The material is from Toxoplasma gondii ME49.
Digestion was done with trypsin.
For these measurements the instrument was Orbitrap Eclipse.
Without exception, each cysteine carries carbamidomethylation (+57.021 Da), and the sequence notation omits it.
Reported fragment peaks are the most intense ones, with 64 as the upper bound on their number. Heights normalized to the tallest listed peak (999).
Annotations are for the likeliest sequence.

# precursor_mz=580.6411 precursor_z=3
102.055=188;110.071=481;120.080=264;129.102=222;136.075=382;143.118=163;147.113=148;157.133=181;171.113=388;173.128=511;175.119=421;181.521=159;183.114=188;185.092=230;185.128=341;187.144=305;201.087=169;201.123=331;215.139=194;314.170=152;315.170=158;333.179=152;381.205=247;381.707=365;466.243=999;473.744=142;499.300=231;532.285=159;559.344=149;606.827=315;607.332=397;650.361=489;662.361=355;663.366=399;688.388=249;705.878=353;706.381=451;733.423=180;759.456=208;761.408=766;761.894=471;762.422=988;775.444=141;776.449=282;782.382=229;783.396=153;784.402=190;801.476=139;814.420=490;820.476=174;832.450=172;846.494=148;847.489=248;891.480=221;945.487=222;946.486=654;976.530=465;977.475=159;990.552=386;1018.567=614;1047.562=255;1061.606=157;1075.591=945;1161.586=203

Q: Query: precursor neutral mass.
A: The neutral mass is 1738.901 Da, from (m/z − 1.00728) × 3.

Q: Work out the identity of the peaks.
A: immonium E (102.055), immonium H (110.071), immonium Y (136.075), a2+ (173.128), y1+ (175.119), b2-H2O+ (183.114), b2+ (201.123), y4+ (466.243), y12++ (606.827), y12++ 13C (607.332), y6+ (650.361), y14++ (705.878), y14++ 13C (706.381), b16++ (783.396), y8+ (820.476), b10+ (977.475), y10+ (1018.567), y11+ (1075.591), b12+ (1161.586)

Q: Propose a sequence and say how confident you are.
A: LSEPTHGPTGLALGYAR, firm
Probable second peptide in the scan: VSHVSTGGGASLELLEGK [z=3] - y1+ (147.113), y3+ (333.179), y5+ (559.344), y6+ (688.388), b9+ (782.382), y7+ (801.476)